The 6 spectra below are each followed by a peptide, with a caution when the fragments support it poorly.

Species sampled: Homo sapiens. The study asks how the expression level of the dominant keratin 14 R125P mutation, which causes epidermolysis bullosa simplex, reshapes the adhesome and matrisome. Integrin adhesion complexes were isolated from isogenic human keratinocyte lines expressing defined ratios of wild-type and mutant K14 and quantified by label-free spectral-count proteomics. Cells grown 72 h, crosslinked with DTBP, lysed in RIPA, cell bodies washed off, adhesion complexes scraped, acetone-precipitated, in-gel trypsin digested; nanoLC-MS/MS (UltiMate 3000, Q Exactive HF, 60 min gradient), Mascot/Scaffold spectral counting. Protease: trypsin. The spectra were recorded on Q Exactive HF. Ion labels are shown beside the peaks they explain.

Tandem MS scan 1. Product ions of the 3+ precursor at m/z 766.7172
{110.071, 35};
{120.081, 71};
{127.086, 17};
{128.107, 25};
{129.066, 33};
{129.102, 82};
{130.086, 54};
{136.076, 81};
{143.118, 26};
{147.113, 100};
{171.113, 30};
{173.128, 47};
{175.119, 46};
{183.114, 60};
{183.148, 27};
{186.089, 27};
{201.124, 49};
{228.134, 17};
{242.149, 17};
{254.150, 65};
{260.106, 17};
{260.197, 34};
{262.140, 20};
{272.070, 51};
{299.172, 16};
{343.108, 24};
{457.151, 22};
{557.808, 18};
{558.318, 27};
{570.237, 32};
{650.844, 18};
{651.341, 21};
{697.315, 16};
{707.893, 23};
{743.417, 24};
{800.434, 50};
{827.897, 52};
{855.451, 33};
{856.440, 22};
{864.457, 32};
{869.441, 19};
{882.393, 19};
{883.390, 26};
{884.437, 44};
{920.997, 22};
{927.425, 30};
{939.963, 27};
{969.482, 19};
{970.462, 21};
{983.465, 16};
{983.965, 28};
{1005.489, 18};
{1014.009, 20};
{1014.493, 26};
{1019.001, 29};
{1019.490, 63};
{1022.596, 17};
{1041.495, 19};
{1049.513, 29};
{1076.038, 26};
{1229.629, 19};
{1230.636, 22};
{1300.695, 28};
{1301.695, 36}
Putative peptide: no peptide assigned

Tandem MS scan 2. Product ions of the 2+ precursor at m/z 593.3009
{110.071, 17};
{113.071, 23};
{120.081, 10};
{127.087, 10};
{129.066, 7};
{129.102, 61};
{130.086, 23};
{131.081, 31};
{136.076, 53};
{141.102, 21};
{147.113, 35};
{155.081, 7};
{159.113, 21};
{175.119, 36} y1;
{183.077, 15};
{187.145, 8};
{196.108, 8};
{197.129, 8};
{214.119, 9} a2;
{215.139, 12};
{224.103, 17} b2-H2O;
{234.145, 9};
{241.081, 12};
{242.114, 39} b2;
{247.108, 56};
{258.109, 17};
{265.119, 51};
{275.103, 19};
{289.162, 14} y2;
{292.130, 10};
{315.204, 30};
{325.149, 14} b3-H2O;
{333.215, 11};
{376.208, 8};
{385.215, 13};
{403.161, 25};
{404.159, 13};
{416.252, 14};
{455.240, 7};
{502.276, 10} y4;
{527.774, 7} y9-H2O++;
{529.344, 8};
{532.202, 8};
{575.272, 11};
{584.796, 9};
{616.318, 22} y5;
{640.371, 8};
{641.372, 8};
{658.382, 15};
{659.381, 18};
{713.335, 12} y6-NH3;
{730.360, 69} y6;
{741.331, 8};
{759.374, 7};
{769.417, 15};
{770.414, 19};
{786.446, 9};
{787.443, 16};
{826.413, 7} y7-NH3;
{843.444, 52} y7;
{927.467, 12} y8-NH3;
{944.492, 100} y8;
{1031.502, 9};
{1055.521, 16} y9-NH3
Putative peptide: [Acetyl]-AQTLNNNVNR (probable, 85%)
Modifications: acetylation on the N-terminus; Theoretical neutral mass: 1184.5898 Da; Cleavages seen: 7 of 9; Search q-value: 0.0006

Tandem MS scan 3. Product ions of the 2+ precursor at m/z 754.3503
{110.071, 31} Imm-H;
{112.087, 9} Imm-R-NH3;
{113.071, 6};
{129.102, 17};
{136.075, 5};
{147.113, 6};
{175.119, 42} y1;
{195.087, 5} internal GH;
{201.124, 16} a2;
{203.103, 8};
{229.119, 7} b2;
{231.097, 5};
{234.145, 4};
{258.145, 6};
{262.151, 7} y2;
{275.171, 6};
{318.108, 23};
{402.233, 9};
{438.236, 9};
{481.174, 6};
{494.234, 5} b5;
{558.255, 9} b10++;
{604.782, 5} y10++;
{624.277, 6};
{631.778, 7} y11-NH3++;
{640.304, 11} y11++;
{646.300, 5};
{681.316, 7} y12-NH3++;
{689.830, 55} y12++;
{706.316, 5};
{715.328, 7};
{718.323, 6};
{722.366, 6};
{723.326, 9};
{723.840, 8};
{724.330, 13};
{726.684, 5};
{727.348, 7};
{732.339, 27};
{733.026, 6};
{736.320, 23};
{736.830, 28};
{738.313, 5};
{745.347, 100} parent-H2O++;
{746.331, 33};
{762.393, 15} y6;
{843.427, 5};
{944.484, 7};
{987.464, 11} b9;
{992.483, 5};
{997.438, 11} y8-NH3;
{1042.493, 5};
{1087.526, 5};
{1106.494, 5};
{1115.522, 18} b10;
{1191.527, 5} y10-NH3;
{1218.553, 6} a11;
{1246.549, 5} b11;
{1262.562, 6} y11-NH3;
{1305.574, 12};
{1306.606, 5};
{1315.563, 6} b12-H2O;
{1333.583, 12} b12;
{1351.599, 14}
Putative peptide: EVAGHTEQLQMSR, carrying a sodium ion in place of a proton (+21.982 Da) at an undetermined site (probable, 90%)

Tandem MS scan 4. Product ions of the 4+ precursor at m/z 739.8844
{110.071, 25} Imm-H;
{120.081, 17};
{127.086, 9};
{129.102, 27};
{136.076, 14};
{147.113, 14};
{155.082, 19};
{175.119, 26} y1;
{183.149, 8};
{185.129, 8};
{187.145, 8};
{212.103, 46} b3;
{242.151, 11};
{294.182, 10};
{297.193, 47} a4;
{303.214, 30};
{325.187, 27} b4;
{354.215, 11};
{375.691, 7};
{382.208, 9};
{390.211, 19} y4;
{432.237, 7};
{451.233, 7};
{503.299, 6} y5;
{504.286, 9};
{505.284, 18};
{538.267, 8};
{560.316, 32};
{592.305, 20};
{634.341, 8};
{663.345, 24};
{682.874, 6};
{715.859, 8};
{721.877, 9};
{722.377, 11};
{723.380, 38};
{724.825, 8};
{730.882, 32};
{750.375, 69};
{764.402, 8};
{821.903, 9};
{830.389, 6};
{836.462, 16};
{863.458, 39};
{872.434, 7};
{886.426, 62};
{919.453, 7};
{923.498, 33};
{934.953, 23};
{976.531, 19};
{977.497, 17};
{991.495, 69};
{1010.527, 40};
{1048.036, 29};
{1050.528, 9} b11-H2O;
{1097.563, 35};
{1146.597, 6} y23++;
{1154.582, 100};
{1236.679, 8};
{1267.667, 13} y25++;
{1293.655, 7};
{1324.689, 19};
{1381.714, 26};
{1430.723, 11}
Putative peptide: GGPLPLEIM[Oxidation]SGGGTHRPPRGPPSTSLGASR as its M+1 isotope (uncertain, 45%)

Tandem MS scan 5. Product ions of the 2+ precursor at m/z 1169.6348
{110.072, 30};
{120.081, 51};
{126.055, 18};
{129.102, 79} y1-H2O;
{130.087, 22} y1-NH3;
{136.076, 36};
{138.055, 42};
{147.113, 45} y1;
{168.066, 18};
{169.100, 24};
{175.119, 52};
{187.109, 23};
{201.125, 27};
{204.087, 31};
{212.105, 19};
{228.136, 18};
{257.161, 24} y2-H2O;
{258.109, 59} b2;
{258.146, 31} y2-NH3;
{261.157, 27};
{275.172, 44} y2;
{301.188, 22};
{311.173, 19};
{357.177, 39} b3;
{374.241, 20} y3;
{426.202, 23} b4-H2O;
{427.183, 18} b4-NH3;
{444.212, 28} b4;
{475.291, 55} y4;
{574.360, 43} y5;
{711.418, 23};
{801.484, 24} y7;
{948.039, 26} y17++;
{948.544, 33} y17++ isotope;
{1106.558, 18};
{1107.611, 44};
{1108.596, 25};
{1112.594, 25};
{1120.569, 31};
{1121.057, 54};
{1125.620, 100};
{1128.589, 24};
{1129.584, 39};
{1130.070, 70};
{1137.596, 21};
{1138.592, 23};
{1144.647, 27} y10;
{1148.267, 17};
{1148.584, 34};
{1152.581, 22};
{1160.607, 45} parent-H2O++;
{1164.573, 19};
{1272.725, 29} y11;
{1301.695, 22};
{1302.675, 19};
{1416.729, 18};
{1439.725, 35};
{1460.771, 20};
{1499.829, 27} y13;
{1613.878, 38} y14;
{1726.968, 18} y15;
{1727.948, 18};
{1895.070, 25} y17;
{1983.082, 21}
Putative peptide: QEVSPALNNLQQ[Deamidated]TLNIVTVQK (favoured, 80%) / QEVSPALNNLQ[Deamidated]QTLNIVTVQK (outside chance, 10%)
Localization is not certain.

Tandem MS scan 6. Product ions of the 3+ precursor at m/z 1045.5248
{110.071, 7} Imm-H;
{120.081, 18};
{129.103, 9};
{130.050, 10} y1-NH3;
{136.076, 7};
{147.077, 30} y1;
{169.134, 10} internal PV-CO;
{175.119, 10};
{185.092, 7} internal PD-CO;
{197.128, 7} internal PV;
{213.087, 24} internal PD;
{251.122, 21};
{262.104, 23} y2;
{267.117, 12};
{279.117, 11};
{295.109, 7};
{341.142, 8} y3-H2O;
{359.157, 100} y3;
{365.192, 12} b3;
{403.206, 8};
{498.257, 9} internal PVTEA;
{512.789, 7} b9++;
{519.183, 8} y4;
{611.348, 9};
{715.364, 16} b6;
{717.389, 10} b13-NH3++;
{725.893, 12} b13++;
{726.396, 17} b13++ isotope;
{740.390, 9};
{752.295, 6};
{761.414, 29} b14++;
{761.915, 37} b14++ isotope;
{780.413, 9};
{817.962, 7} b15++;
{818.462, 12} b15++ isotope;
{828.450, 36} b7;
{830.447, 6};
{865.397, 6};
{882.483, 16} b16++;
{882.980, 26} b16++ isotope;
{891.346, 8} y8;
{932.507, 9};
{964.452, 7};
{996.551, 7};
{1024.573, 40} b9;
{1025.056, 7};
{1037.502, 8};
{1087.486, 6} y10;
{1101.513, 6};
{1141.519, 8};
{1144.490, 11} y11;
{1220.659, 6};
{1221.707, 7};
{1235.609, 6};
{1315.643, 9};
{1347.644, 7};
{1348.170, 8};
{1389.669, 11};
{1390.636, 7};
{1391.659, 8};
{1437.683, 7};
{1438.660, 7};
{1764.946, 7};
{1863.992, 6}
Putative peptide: NIHVNHIPVPVTEALEVQGPVSLN[Deamidated]GC[Carbamidomethyl]PDQ (probable, 85%)
Modifications: deamidation on N24 and carbamidomethylation on C26; Theoretical neutral mass: 3133.5502 Da; Cleavages seen: 15 of 28